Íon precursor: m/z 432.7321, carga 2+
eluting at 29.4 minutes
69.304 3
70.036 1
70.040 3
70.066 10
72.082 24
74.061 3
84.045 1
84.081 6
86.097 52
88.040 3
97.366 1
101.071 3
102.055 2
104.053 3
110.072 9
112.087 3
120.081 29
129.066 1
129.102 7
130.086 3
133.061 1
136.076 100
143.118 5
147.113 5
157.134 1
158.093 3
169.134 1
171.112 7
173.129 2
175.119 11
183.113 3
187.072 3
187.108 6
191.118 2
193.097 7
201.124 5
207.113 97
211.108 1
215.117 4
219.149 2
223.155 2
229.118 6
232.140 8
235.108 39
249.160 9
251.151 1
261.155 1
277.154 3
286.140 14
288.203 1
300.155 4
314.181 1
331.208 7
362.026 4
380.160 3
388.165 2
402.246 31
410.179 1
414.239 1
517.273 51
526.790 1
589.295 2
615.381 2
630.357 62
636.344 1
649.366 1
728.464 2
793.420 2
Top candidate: AYLDAVGR [99%]
Precursor error: -0.5 ppm; Cleavages seen: 7 of 7; From protein: Cobyrinic acid a,c-diamide synthase (Pden_5035, A1BC51); Residues: 369-376; Species: Paracoccus denitrificans; Precursor neutral mass: 863.450 Da; Order taken from the database: none
Ions assigned:
* 136.076 = imm Y
* 207.113 = a2
* 630.357 = y6
* 86.097 = imm L/I
* 517.273 = y5
* 235.108 = b2
* 402.246 = y4
* 72.082 = imm V
* 286.140 = int. DAV
* 175.119 = y1
* 249.160 = int. YL-CO
* 232.140 = y2
* 331.208 = y3
* 171.112 = int. AV
* 229.118 = int. LD
* 143.118 = int. AV-CO
* 201.124 = int. LD-CO
* 300.155 = int. LDA
* 215.117 = y2-NH3
* 187.072 = int. DA
* 112.087 = imm R-NH3
* 158.093 = y1-NH3
* 88.040 = imm D
* 277.154 = int. YL
* 793.420 = y7
* 314.181 = y3-NH3

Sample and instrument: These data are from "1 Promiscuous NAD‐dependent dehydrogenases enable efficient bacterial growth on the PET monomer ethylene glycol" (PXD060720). The sample is from Paracoccus denitrificans SD1. Sample conditions: material: cells. Proteins were cut into peptides with trypsin. Tandem mass spectra were obtained on Orbitrap Exploris 480 by means of HCD fragmentation.